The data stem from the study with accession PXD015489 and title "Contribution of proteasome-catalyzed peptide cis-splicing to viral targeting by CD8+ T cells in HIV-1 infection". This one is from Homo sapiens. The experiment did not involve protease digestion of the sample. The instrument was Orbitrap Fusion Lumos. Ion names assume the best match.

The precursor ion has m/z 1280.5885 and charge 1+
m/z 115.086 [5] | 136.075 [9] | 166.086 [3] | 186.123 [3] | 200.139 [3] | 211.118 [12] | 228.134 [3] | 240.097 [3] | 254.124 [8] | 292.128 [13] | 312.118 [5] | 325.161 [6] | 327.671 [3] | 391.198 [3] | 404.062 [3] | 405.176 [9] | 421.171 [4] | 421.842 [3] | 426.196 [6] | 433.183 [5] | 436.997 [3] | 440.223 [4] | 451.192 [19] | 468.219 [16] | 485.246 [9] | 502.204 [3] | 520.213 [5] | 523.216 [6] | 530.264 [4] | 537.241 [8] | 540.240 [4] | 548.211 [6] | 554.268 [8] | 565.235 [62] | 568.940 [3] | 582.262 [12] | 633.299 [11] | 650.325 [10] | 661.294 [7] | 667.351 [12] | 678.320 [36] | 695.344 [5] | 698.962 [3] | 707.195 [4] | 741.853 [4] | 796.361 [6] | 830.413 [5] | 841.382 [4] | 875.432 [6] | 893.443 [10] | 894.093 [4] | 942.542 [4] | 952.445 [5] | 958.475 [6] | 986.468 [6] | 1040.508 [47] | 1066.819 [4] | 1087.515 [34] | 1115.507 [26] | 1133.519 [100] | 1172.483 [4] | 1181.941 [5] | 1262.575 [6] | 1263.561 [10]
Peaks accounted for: 166.086 [y1], 1040.508 [y8], 312.118 [b3], 468.219 [b4], 582.262 [b5], 695.344 [b6], 986.468 [b8], 1115.507 [b9], 405.176 [y3-H2O], 952.445 [y7-NH3], 565.235 [b5-NH3], 678.320 [b6-NH3], 841.382 [b7-NH3], 440.223 [a4], 554.268 [a5], 667.351 [a6], 958.475 [a8], 1087.515 [a9], 1262.575 [prec-H2O], 1263.561 [prec-NH3], 391.198 [int(NIY)], 421.171 [int(YQE)], 136.075 [immonium Y]
Top hit: [-17.0265]-QEARNIYQEF
ID confidence: 99%
Lower-ranked matches: nothing close
Modified residues: cyclisation to pyroglutamate on the N-terminus; Molecular formula: C57H81N15O19; Precursor error: -1.6 ppm; Matched intensity: 50%; Protein match: Regulator of G-protein signaling 14 (RGS14, O43566); Neutral mass: 1279.581 Da; Residues whose order the peaks leave open: Q1-E2, Y7-Q8